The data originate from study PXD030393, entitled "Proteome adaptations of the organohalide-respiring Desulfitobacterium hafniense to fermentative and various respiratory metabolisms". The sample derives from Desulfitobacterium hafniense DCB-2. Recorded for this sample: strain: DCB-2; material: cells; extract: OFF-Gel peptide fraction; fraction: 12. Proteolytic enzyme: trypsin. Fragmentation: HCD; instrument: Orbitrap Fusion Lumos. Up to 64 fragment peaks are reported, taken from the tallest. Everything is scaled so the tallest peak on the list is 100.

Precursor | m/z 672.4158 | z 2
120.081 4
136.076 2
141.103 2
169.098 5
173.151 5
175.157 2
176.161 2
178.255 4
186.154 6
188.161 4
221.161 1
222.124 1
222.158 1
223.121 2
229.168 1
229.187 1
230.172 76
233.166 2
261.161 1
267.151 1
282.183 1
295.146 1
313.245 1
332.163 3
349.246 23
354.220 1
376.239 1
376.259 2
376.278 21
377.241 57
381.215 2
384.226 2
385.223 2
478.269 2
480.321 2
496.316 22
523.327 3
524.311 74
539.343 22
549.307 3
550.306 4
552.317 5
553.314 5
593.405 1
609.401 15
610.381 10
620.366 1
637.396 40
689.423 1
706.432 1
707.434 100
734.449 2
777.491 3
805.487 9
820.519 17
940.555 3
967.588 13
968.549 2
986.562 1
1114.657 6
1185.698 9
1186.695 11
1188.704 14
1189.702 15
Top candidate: [TMT6plex]-FFLPAYK[TMT6plex]
Estimated confidence: 0.99
Modifications: a TMT 6/10/11-plex tag on the N-terminus and a TMT 6/10/11-plex tag on K7; Molecular formula: C63[13C]8H104N10[15N]2O13; Precursor mass error: +8.6 ppm; Matched intensity: 81%; Cleavages seen: 6 of 6; From protein: Uroporphyrinogen-III decarboxylase-like protein (Dhaf_2125, B8FS23); Observed mass: 1342.817 Da; Residues whose order the peaks leave open: none
Assignments:
immonium F 120.081
immonium Y 136.076
int PA-CO 141.103
int PA 169.098
tag ion 230.172
int FL-CO 233.166
int FL 261.161
int LPA 282.183
int PAY 332.163
a1 349.246
y4^2 354.220
y1 376.278
b1 377.241
a2 496.316
b2 524.311
y2 539.343
a3 609.401
y3 610.381
b3 637.396
y4-H2O 689.423
y4 707.434
b4 734.449
a5 777.491
b5 805.487
y5 820.519
a6 940.555
y6 967.588
b6 968.549